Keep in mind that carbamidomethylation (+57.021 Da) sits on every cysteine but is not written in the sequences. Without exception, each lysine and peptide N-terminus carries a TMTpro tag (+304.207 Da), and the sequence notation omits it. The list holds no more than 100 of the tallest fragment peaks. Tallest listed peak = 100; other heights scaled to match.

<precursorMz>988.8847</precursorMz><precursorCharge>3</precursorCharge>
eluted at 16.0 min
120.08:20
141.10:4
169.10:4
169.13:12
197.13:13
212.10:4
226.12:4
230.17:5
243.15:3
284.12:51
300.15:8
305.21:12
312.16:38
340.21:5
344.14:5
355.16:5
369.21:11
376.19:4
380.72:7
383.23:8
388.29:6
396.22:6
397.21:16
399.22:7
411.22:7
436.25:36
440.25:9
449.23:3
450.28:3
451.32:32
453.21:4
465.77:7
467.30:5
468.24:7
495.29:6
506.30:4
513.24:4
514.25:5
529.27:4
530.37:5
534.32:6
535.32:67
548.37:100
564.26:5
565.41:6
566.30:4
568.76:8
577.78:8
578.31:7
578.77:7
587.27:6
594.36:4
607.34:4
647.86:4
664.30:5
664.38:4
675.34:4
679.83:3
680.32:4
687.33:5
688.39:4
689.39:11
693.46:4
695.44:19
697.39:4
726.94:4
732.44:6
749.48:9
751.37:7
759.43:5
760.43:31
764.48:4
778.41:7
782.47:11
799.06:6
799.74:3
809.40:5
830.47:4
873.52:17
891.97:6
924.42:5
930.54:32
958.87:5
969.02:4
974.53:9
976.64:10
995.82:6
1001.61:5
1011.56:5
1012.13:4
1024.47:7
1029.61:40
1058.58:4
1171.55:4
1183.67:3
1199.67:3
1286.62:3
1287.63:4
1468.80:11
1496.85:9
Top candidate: MVPGALGVPADLAPVDVEFSFPK (99%)
PTMs: only the fixed ones
Chemical formula: C126[13C]14H220N26[15N]4O37S
Cleavages seen: 13 of 22
From protein: Periaxin (PRX, Q9BXM0)
Protein positions: 140-162
Order not fixed by the main ion series: P3-G4, P9-A13, P14-V17, E18-F19
Peak annotations: {"Imm-F": 120.08, "internal PA-CO": 141.10, "internal PA": 169.10, "internal VP-CO": 169.13, "internal VP": 197.13, "internal PGA": 226.12, "internal PAD": 284.12, "internal ADL": 300.15, "intact tag": 305.21, "internal PVD": 312.16, "internal DVE": 344.14, "internal VEF": 376.19, "y4-NH3 2+": 383.23, "internal PGALG": 396.22, "internal PADL": 397.21, "internal PVDV": 411.22, "b1": 436.25, "y1": 451.32, "internal PADLA": 468.24, "internal PGALGV": 495.29, "b2": 535.32, "y2": 548.37, "internal PVDVEF": 687.33, "b4": 689.39, "y3": 695.44, "a5": 732.44, "b5": 760.43, "y4": 782.47, "b6": 873.52, "b7": 930.54, "a8": 1001.61, "b8": 1029.61, "y6": 1058.58, "y10": 1468.80, "b13": 1496.85}

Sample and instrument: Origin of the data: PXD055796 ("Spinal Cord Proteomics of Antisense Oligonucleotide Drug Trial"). organism=Homo sapiens. Conditions of this sample: run type: fraction series; material: spinal cord tissue; extract: high-pH reversed-phase peptide fraction; fraction: 23. Protein cleavage by trypsin. Measured on Orbitrap Astral (HCD).